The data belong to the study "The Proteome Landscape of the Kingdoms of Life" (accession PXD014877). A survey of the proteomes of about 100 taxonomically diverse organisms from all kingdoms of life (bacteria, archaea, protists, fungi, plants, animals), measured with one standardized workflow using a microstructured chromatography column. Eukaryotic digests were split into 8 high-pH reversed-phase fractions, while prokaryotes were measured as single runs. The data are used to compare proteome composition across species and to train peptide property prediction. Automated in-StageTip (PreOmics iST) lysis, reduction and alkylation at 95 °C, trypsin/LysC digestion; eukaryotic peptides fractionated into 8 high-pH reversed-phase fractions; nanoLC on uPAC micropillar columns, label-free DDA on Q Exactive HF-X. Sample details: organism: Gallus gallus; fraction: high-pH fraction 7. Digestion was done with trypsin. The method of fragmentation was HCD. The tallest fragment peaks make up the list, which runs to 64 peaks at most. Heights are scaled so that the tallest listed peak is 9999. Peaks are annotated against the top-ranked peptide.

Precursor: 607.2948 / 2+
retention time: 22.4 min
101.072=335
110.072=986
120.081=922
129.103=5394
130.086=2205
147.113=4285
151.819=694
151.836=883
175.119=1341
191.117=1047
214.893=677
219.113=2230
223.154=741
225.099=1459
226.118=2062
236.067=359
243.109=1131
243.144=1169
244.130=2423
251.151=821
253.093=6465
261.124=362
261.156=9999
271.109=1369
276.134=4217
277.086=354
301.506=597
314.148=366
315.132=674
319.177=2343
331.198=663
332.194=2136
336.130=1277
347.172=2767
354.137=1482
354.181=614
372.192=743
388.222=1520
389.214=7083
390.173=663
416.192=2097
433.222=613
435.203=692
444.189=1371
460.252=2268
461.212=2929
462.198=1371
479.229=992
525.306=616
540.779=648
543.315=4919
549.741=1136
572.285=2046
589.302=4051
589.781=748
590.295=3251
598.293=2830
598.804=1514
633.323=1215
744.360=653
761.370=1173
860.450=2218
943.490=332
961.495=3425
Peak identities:
ion	m/z
imm Q	101.072
imm H	110.072
y1-H2O	129.103
y1-NH3	130.086
y1	147.113
a2	225.099
internal AGP	226.118
b2	253.093
y3	331.198
b3-H2O	336.130
b3	354.137
y8-H2O++	372.192
y4	388.222
b4-H2O	435.203
y11-H2O++	540.779
p-H2O++	598.293
y7	633.323
y8-NH3	744.360
y8	761.370
y9	860.450
y10-H2O	943.490
y10	961.495
Interpretation: DHTVQSSAGPSK [0.99]
Modifications: none
Precursor mass error: +1.3 ppm
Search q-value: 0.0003
Protein match: E3 ubiquitin-protein ligase RNF216 (RNF216, A0A8V0ZPQ8)
Residues: 121-132
Species: Gallus gallus
Measured neutral mass: 1212.575 Da